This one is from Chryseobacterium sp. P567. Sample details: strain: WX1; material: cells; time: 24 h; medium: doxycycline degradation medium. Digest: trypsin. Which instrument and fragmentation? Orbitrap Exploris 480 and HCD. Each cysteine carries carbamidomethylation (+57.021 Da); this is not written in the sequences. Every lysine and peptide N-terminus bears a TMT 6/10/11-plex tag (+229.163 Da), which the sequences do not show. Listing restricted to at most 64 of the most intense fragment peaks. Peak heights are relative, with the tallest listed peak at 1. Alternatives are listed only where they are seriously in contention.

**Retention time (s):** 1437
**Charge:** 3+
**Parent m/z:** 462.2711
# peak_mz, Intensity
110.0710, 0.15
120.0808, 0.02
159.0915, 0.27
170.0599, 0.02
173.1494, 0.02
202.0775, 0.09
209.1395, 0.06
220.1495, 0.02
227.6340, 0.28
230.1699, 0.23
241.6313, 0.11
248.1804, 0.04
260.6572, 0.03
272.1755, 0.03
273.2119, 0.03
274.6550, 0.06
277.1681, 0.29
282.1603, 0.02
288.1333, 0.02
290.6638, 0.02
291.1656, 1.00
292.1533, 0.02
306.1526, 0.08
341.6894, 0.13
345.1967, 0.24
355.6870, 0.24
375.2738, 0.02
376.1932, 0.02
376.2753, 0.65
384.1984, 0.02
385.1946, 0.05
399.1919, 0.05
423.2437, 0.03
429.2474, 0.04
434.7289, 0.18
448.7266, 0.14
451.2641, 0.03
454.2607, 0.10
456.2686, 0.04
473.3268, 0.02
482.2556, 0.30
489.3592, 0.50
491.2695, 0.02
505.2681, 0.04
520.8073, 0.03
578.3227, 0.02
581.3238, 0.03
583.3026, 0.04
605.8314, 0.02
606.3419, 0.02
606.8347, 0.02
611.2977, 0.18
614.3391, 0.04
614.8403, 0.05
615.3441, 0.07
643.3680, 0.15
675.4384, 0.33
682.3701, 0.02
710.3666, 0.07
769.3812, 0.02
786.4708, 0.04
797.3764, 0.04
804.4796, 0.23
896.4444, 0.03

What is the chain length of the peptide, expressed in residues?
The peptide is 7 residues long.

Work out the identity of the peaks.
y1 +K	376.2753
y2 +I	489.3592
y3 +W	675.4384
y6^2 +HEV	520.8073
b1 +D	345.1967
b2 +H	482.2556
b2^2	241.6313
b3 +E	611.2977
b3^2	306.1526
b4 +V	710.3666
b4^2	355.6870
b5 +W	896.4444
b5^2	448.7266
b6^2 +I	505.2681
a2	454.2607
a3	583.3026
a4	682.3701
p-H2O^3	456.2686
immonium H	110.0710
immonium W	159.0915
whole tag	230.1699

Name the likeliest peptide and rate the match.
DHEVWIK 0.98

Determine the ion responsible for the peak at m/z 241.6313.
That peak, m/z 241.6313, is b2^2: the first 2 residues (DH), charge 2+.

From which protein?
Cysteine synthase (cysK, A0A5R9PTJ3, Chryseobacterium indologenes), residues 25 to 31.

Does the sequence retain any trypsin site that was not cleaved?
The peptide contains none.

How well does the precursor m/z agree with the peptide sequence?
The theoretical m/z is 462.2712, which gives an error of -0.1 ppm.